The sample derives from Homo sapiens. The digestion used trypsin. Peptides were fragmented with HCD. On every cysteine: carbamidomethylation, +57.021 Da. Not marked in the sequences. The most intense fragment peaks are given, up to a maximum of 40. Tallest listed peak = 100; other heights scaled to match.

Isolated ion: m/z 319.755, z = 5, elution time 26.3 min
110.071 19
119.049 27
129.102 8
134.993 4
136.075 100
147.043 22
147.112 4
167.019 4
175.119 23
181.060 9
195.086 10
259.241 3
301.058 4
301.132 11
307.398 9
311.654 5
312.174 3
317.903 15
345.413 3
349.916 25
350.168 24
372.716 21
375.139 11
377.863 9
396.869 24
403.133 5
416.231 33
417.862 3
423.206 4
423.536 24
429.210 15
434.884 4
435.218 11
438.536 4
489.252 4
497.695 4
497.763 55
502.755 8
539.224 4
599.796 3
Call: YENGHYSYRIHR (confidence 99%)
Formula: C71H99N23O20 | Calculated mass: 1593.7437 Da | Matched intensity: 53% | Cleavages seen: 8 of 11 | Measured neutral mass: 1593.739 Da
Assignments:
175.119  y1
312.174  y2
372.716  y5²⁺
416.231  y6²⁺
497.763  y7²⁺
377.863  y8³⁺
396.869  y9³⁺
434.884  y10³⁺
489.252  y7-NH3²⁺
195.086  int(GH)
110.071  immonium H
136.075  immonium Y